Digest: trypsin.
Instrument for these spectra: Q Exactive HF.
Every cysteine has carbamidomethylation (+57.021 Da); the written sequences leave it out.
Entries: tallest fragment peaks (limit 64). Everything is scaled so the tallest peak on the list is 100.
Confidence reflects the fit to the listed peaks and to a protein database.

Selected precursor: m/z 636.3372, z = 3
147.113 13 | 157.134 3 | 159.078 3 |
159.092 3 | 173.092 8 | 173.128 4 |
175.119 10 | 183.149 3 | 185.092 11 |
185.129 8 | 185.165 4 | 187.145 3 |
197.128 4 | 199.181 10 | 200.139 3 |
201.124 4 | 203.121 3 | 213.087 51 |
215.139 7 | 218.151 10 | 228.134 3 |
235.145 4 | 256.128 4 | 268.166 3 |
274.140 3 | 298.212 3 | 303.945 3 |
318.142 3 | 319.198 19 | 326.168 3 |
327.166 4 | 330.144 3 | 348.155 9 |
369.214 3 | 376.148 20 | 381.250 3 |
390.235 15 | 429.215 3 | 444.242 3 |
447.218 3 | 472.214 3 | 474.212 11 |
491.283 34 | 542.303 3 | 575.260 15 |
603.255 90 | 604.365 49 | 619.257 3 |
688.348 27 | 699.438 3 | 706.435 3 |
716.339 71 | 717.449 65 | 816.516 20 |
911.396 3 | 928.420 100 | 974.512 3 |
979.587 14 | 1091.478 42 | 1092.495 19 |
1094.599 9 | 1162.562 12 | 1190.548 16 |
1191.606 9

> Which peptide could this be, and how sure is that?
  RDAMELPDYVLLTATAK, 99%

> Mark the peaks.
147.113 y1 | 173.092 TA internal | 185.092 PD-CO internal | 187.145 LT-CO internal | 197.128 LT-H2O internal | 200.139 y2-H2O | 201.124 y2-NH3 | 213.087 PD internal | 215.139 LT internal | 218.151 y2 | 256.128 TAT-H2O internal | 274.140 TAT internal | 319.198 y3 | 326.168 LPD internal | 376.148 PDY internal | 390.235 y4 | 474.212 b4 | 491.283 y5 | 575.260 a5 | 603.255 b5 | 604.365 y6 | 688.348 a6 | 699.438 y7-H2O | 716.339 b6 | 717.449 y7 | 816.516 y8 | 911.396 b8-NH3 | 928.420 b8 | 979.587 y9 | 1091.478 b9 | 1094.599 y10 | 1162.562 a10 | 1190.548 b10

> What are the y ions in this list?
y1, y2, y3, y4, y5, y6, y7, y8, y9 and y10.

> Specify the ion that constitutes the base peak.
m/z 928.420 is b8: the first 8 residues (RDAMELPD), charge 1+.

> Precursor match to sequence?
The theoretical m/z is 636.3363, which gives an error of +1.5 ppm.